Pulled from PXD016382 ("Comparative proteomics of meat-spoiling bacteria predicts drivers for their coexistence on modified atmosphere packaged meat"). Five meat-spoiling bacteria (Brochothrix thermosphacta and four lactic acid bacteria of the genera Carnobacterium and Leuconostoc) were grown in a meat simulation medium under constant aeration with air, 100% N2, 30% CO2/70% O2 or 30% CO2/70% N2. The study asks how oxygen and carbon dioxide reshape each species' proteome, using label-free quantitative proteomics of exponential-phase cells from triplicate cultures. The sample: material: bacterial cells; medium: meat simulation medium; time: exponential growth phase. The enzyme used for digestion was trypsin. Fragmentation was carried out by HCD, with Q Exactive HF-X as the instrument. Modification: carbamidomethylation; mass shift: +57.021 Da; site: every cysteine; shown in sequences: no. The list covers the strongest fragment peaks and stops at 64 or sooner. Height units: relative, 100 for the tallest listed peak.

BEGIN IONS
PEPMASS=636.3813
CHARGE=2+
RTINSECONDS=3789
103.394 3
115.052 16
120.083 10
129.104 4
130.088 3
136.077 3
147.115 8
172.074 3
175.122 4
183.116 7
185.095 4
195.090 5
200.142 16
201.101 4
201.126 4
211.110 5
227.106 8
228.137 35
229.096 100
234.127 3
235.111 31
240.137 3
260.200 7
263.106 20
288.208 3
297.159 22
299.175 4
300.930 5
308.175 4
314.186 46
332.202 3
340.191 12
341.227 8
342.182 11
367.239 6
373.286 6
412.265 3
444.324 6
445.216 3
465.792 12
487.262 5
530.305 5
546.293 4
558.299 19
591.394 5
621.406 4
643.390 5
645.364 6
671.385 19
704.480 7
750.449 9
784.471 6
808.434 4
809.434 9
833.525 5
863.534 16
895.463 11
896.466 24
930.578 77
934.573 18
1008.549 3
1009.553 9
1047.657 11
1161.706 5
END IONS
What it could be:
  GGNIPELFAILK [99%]
Molecular formula: C60H98N14O16
Monoisotopic mass: 1270.7285 Da
Error: +15.3 ppm
Share of listed intensity explained: 52%
Bonds covered: 10 of 11
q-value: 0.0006
Protein match: RpiR family transcriptional regulator (CKN69_08650, A0A7Z8CY79)
Location: 191-202
Organism: Carnobacterium divergens
Neutral mass: 1270.748 Da
Peak assignments: {"b2": 115.05, "imm(F)": 120.08, "y1-H2O": 129.10, "y1-NH3": 130.09, "y1": 147.12, "a3": 201.10, "b3": 229.10, "y2": 260.20, "a4": 314.19, "internal-LFA": 332.20, "internal-IPE": 340.19, "b4": 342.18, "y3": 373.29, "y4": 444.32, "y8(2+)": 465.79, "internal-PELF": 487.26, "internal-PELFA": 558.30, "y5": 591.39, "internal-PELFAI": 671.39, "y6": 704.48, "y7": 833.53, "y8": 930.58}